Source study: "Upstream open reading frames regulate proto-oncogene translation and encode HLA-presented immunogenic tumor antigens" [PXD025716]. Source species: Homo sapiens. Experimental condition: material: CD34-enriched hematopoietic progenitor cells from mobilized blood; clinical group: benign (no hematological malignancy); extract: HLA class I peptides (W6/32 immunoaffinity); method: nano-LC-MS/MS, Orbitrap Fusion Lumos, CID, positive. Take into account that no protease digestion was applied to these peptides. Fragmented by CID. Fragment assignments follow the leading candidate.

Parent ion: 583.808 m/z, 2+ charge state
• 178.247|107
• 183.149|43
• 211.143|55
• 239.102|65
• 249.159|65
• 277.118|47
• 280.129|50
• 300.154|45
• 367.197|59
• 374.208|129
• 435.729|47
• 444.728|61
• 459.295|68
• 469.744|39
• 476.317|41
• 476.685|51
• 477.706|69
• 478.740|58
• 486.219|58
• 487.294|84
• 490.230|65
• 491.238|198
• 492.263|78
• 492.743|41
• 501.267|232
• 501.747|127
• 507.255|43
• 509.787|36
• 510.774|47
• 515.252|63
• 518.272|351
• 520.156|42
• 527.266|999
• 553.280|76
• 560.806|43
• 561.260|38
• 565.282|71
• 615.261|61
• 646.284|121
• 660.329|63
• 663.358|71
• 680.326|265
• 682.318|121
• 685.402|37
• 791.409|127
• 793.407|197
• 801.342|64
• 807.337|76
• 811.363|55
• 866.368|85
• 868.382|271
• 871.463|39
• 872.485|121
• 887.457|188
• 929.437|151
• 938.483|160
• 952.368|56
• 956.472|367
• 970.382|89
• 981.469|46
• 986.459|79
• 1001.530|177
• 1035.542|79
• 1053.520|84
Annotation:
a2: 183.149
b2: 211.143
y2-H2O: 277.118
b3: 374.208
a4: 459.295
y7++: 478.740
b4: 487.294
b8-H2O++: 492.263
b8++: 501.267
y8++: 527.266
y5: 680.326
y6: 793.407
b7: 872.485
y7: 956.472
b8: 1001.530
y8: 1053.520
Rank 1: LPYIKQEEF, 0.99
Elemental formula: C56H83N11O16; Theoretical neutral mass: 1165.6019 Da; Bond coverage: 6 of 8; Protein match: Nuclear receptor corepressor 1 (NCOR1, O75376); Residues: 1102-1110; Organism: Homo sapiens